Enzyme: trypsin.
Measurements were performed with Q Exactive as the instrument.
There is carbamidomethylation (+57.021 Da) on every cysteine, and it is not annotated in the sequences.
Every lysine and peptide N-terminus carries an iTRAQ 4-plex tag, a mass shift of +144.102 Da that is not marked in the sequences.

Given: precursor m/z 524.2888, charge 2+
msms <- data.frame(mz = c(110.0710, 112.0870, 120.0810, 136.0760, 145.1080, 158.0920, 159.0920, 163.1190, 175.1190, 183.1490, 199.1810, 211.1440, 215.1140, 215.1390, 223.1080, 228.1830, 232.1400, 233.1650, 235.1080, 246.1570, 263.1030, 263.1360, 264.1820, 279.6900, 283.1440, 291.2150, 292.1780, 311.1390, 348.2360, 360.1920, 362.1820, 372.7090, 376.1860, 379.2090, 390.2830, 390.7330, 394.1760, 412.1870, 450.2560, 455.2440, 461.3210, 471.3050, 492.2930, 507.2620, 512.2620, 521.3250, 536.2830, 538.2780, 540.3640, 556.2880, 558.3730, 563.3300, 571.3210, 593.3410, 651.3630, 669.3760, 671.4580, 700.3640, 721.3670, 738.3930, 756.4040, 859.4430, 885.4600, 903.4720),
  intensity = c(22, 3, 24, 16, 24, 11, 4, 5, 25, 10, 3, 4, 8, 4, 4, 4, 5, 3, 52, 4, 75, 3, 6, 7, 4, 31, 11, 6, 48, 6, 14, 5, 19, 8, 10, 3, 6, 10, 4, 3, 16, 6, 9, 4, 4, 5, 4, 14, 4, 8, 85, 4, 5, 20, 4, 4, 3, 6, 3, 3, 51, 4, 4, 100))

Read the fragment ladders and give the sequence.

The precursor's neutral mass is 1046.563 Da, given m/z 524.2888 and charge 2+.

y fragments, read from the C-terminus, starting with one water and one proton (19.018):
y1 175.1190: +156.1012 = R
y2 232.1400: +57.0210 = G
y3 379.2090: +147.0690 = F
y4 492.2930: +113.0840 = L/I
y5 593.3410: +101.0480 = T
y6 756.4040: +163.0630 = Y
Beyond the last y ion, up to the whole peptide (MH+): 291.17 = F with the terminal +144.10

b series, read from the N-terminus, beginning at a proton (1.007):
b1 292.1780: +291.1707 = F with the terminal +144.10
b2 455.2440: +163.0660 = Y
b3 556.2880: +101.0440 = T
b4 669.3760: +113.0880 = L/I
Mass difference, last b ion to MH+ minus H2O: 360.18 = an unresolved gap

Answer: the peptide is FYTLFGR, with calculated mass 1046.567 Da. Note that the steps do not separate L from I.

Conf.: 0.99
Peak assignments:
756.4040  y6+
175.1190  y1+
120.0810  immonium F
145.1080  intact tag
593.3410  y5+
136.0760  immonium Y
362.1820  y3-NH3+
538.2780  b3-H2O+
292.1780  b1+
158.0920  y1-NH3+
492.2930  y4+
556.2880  b3+
215.1140  y2-NH3+
379.2090  y3+
264.1820  a1+
232.1400  y2+
651.3630  b4-H2O+
669.3760  b4+
112.0870  immonium R-NH3
738.3930  y6-H2O+
455.2440  b2+